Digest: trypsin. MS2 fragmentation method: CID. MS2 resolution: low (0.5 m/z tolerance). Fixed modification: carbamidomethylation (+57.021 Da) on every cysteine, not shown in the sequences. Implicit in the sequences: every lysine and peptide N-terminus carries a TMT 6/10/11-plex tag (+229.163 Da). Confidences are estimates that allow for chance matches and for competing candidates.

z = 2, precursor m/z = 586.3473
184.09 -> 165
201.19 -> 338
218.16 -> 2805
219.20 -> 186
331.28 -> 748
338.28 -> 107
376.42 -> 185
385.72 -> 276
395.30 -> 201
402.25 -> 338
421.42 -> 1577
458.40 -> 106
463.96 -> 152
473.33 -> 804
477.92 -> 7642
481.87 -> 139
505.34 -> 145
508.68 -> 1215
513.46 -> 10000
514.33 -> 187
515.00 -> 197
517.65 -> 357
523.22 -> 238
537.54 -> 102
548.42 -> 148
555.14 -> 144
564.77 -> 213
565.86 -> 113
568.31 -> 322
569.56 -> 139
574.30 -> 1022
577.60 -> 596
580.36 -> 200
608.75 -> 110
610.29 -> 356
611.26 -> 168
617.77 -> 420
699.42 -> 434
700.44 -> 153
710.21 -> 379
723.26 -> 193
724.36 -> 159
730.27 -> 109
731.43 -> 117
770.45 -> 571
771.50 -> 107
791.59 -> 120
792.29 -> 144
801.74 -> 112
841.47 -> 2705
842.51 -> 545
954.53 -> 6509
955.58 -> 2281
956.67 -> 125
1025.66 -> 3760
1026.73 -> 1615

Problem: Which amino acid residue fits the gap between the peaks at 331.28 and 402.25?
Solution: Peak-to-peak difference 70.97; matches alanine (A), residue mass 71.04.

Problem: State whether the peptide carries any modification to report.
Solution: Nope.

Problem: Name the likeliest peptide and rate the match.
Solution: VEQIAAIAQ, 0.99

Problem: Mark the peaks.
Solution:
218.16 y2
331.28 y3
402.25 y4
473.33 y5
699.42 b4
770.45 b5
841.47 b6
954.53 b7
1025.66 b8
201.19 y2-17
568.31 b3-18
577.60 precursor-18^2
700.44 b4 iso1
771.50 b5 iso1
842.51 b6 iso1
955.58 b7 iso1
1026.73 b8 iso1